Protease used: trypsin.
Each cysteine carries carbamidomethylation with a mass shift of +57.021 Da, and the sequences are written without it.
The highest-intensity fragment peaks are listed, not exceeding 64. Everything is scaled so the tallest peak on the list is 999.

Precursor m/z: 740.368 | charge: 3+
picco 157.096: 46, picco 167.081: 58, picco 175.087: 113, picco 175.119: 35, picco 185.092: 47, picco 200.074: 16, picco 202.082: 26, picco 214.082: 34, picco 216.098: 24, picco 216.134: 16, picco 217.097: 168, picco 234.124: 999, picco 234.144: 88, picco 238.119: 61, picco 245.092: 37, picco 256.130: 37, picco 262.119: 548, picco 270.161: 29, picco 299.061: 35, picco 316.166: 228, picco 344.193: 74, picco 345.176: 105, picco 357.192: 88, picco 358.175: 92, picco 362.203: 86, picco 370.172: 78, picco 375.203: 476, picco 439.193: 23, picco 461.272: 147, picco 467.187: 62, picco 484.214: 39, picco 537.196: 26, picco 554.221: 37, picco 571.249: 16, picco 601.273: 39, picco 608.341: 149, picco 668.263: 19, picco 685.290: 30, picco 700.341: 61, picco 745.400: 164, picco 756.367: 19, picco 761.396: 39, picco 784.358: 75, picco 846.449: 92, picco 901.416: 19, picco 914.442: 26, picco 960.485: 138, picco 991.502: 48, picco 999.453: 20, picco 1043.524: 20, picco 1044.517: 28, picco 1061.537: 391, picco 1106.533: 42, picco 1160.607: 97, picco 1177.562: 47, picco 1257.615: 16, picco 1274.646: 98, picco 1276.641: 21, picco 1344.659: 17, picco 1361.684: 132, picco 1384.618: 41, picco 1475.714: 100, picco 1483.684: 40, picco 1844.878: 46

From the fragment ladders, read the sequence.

The precursor's neutral mass is 2218.082 Da, given m/z 740.368 and charge 3+.

y series from the C-terminal end, starting value H2O + H+ (19.018):
y2 234.144: +215.126 = a mass that would fit K + S
y3 362.203: +128.059 = Q
y4 461.272: +99.069 = V
y5 608.341: +147.069 = F
y6 745.400: +137.059 = H
y7 846.449: +101.049 = T
y8 960.485: +114.036 = N
y9 1061.537: +101.052 = T
y10 1160.607: +99.070 = V
y11 1274.646: +114.039 = N
y12 1361.684: +87.038 = S
y13 1475.714: +114.030 = N
y? 1844.878: +369.164 = a stretch that the mass alone does not identify
The gap from the last y ion to the whole peptide (MH+) is 374.21, which corresponds to a stretch that the mass alone does not identify

The b series is read from the N-terminus and starts from a proton (1.007):
b2 262.119: +261.112 = a mass that would fit F + N
b3 375.203: +113.084 = L/I

Result: (261.112 Da)L(369.164 Da)NSNVTNTHFVQ(215.126 Da), incomplete where a mass is shown. L is written for L/I.

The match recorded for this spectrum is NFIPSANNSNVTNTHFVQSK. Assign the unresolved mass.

- NF: calculated 261.111, observed 261.112
- PSAN: calculated 369.165, observed 369.164
- SK: calculated 215.127, observed 215.126
Whole peptide: calculated 2218.077 Da, measured 2218.082.

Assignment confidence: 0.99
Assignments: {"234.12": "a2", "262.12": "b2", "375.20": "b3", "1061.54": "y9", "745.40": "y6", "608.34": "y5", "461.27": "y4", "960.49": "y8", "1361.68": "y12", "345.18": "y3-NH3", "1475.71": "y13", "1274.65": "y11", "1160.61": "y10", "846.45": "y7", "358.18": "b3-NH3", "234.14": "y2", "357.19": "b3-H2O", "362.20": "y3", "370.17": "int(PSAN)", "344.19": "y3-H2O", "238.12": "int(PSA-H2O)", "167.08": "int(PS-H2O)", "185.09": "int(PS)", "157.10": "int(PS-CO)", "1844.88": "y17", "484.21": "int(PSANN)", "256.13": "int(PSA)", "245.09": "b2-NH3", "1044.52": "y9-NH3", "914.44": "y17-NH3++", "202.08": "int(NS)", "216.10": "int(TN)", "1043.52": "y9-H2O", "1344.66": "y12-NH3", "216.13": "y2-H2O", "571.25": "int(PSANNS)", "1257.62": "y11-NH3"}